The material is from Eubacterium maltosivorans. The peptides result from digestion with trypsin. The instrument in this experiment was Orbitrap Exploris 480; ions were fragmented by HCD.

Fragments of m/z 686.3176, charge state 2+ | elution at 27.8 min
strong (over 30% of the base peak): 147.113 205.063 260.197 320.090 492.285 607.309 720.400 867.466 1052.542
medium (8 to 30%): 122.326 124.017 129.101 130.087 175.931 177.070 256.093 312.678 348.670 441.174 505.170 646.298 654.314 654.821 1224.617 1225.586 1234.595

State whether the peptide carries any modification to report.
Yes: oxidation on M1.

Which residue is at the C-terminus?
Lysine (K).

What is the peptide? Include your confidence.
M[Oxidation]GDGQFIDTMIK
Posterior probability: 99%

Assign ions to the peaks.
y1-H2O 129.101, y1-NH3 130.087, y1 147.113, a2 177.070, b2 205.063, b3-CH4SO 256.093, y2 260.197, b3 320.090, b5-CH4SO 441.174, y4 492.285, b5 505.170, y5 607.309, prec-CH4SO²⁺ 654.314, prec-CH4SO²⁺ iso1 654.821, y6 720.400, y7 867.466, y9 1052.542